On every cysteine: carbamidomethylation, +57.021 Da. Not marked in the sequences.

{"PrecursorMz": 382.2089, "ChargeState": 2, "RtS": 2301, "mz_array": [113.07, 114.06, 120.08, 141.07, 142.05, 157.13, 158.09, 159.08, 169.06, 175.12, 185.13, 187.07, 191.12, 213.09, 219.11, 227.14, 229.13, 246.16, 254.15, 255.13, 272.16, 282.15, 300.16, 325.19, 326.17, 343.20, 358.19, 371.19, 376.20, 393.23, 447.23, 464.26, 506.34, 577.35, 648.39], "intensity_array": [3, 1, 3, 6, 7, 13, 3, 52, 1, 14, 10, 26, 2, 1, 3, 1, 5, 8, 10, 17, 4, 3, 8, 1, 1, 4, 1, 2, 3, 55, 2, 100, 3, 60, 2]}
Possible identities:
1. N(deam)ALAFAR (0.99)
Calculated monoisotopic mass: 762.4024 Da
Intensity explained: 88%
Source protein: T-lymphocyte surface antigen Ly-9 (LY9, Q9HBG7)
Order not shown by the fragments: none
Peak identities:
mz,ion
464.26,y4
577.35,y5
393.23,y3
159.08,a2
187.07,b2
175.12,y1
157.13,internal AL-CO
185.13,internal AL
300.16,b3
246.16,y2
229.13,y2-NH3
272.16,a3
343.20,a4
120.08,imm F
282.15,b3-H2O
376.20,y3-NH3
219.11,internal AF
158.09,y1-NH3
191.12,internal AF-CO
648.39,y6
447.23,y4-NH3
371.19,b4
169.06,b2-H2O

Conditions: The origin of the sample is Homo sapiens. The enzyme used for digestion was trypsin. Tandem mass spectra were obtained by HCD.